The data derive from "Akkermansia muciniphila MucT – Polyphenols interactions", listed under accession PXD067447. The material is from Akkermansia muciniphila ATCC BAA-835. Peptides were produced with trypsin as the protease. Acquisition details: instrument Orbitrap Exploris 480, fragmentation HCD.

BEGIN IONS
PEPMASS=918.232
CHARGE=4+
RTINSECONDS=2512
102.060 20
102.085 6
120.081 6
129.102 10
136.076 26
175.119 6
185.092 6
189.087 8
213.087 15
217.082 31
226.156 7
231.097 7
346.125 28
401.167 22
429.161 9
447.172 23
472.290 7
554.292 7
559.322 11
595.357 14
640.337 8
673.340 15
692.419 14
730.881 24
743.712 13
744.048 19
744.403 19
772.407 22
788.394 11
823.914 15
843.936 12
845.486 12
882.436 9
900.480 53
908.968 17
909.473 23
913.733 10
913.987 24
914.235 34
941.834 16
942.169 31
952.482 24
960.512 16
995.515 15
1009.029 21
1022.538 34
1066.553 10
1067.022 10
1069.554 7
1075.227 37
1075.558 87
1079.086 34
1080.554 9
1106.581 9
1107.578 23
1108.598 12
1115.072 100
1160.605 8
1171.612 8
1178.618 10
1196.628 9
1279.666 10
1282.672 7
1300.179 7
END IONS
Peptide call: QYDAIRDGARPTGTAILPFLYATAFDTGKSPVTR
Probability correct: 90%
Alternatives: none found
Modifications: none | Molecular formula: C165H257N45O50 | Calculated mass: 3668.8951 Da | Share of listed intensity explained: 30% | Cleavages seen: 13 of 33 | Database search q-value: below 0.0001 | From protein: Glycosyl transferase family 51 (Amuc_2122, B2UPQ3)
Peaks accounted for:
- b17^2, 900.48
- b19^2, 1022.54
- b20^2, 1079.09
- parent-17^4+i, 914.24
- imm. Y, 136.08
- parent-17^4, 913.99
- y10, 1107.58
- y9, 960.51
- y8, 845.49
- b16^2, 843.94
- y5, 559.32
- y11, 1178.62
- y12, 1279.67
- parent-18^4, 913.73
- y12^2, 640.34
- b21^2, 1160.61
- y10^2, 554.29
- y4, 472.29
- y1, 175.12
- imm. F, 120.08